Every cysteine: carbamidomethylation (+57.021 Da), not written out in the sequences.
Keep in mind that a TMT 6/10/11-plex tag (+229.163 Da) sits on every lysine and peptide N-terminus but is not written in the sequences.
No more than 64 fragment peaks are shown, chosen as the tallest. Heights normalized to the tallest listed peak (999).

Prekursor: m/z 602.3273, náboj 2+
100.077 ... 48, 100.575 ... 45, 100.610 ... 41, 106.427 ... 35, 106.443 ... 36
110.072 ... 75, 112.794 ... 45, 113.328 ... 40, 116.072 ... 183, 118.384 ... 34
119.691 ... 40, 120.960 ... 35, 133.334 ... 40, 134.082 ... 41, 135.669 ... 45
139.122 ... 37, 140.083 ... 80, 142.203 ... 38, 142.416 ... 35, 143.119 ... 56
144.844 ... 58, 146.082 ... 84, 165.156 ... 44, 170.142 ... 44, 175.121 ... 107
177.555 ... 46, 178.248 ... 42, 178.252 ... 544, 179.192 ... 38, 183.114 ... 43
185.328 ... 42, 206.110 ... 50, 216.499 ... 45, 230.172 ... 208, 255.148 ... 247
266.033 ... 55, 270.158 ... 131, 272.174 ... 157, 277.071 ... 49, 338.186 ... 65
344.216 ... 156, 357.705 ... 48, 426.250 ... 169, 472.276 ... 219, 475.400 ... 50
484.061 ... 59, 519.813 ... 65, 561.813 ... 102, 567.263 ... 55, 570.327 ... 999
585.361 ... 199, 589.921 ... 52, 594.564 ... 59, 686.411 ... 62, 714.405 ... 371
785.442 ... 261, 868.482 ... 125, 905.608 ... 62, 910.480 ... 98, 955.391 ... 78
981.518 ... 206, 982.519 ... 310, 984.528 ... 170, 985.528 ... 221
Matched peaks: 175.121 y1+ | 230.172 cleaved tag | 255.148 y2-NH3+ | 272.174 y2+ | 344.216 b1+ | 426.250 y4-CH4SO+ | 472.276 b2+ | 570.327 p-CH4SO++ | 585.361 b3+ | 686.411 a4+ | 714.405 b4+ | 785.442 b5+ | 868.482 b6-CH4SO+
Rank 1: NQLEAM[+15.9949]PR, firm
Chemical formula: C47[13C]4H87N14[15N]O16S | Error: +10.0 ppm | Bond coverage: 7 of 7 | Protein match: ATPase (Dhaf_0055, B8FY19) | Protein positions: 353-360 | Taxon: Desulfitobacterium hafniense | Order not fixed by the main ion series: none

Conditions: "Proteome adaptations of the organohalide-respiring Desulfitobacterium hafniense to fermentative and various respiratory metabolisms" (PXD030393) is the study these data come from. The sample derives from Desulfitobacterium hafniense DCB-2. Conditions of this sample: strain: DCB-2; material: cells; extract: OFF-Gel peptide fraction; fraction: 08. Proteins were proteolysed with trypsin. The instrument in this experiment was Orbitrap Fusion Lumos; ions were fragmented by HCD.